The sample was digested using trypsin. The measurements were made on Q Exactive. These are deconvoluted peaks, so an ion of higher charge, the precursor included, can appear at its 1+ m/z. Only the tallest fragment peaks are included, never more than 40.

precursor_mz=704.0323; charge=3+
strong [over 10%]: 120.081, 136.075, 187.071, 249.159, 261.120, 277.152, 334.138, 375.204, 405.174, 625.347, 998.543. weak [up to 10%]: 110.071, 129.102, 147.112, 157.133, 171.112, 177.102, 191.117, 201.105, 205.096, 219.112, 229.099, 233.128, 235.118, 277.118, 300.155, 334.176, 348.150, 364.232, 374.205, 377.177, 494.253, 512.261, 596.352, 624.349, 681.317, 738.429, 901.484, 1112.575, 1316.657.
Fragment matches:
110.071,immonium H
120.081,immonium F
129.102,y1-H2O
136.075,immonium Y
147.112,y1
171.112,int IG
177.102,int GF-CO
187.071,int GE
191.117,int FA-CO
201.105,int PM-CO
205.096,int GF
219.112,int FA
229.099,int PM
235.118,int HP
249.159,a2
261.120,y2-NH3
277.118,int EF
277.152,b2
300.155,int IGE
334.138,int GEF
334.176,b3
364.232,int ILH
374.205,int PYI
375.204,y3
405.174,int GEFA
494.253,y4-H2O
512.261,y4
624.349,int PYILH
625.347,y5
681.317,b6
738.429,y6
901.484,y7
998.543,y8
1112.575,y9
1316.657,y11
Possible identities:
  YIGEFAIGFNPYILHPMK | 0.99
Molecular formula: C103H148N22O24S; Calculated monoisotopic mass: 2109.0758 Da; Precursor error: -0.3 ppm; Explained intensity: 95%; Observed mass: 2109.075 Da; Order taken from the database: Y1-I2, E4-A6, G8-F9, P16-M17